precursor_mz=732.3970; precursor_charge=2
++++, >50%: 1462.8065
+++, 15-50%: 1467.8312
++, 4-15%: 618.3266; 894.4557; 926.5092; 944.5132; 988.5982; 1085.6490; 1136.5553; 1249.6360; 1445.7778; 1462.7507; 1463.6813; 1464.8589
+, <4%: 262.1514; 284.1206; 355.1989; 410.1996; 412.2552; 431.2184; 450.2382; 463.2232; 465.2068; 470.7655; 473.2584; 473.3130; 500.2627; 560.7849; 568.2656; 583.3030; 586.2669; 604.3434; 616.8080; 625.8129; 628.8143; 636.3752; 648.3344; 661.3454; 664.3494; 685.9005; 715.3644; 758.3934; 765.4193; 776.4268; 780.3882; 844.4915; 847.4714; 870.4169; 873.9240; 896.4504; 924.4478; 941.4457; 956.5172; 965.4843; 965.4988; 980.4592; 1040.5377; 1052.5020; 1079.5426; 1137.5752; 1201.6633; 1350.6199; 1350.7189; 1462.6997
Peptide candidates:
- ITLGNAEEYNVLK	highly likely, 90%
Mods: none
Calculated monoisotopic mass: 1462.7668 Da
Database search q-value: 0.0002
Explained peaks: y10 = 1136.56 | y11 = 1249.64 | y7 = 894.46 | y8 = 965.50 | y9 = 1079.54 | y6 = 765.42 | y12 = 1350.72 | y4 = 473.31 | y11-NH3 2+ = 616.81 | y5 = 636.38

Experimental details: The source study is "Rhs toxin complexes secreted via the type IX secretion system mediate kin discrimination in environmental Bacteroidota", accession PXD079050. The sample was sourced from Chryseobacterium nematophagum. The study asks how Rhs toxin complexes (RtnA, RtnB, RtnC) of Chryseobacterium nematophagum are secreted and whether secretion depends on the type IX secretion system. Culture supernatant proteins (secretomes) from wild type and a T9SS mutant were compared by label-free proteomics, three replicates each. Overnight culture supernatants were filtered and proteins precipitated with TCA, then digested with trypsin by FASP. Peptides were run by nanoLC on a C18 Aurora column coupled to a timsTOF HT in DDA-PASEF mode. Sample conditions: material: culture supernatant (secreted proteins); genotype: wild type; time: overnight culture; extract: TCA precipitation. Proteolysis: trypsin. Instrument: timsTOF HT.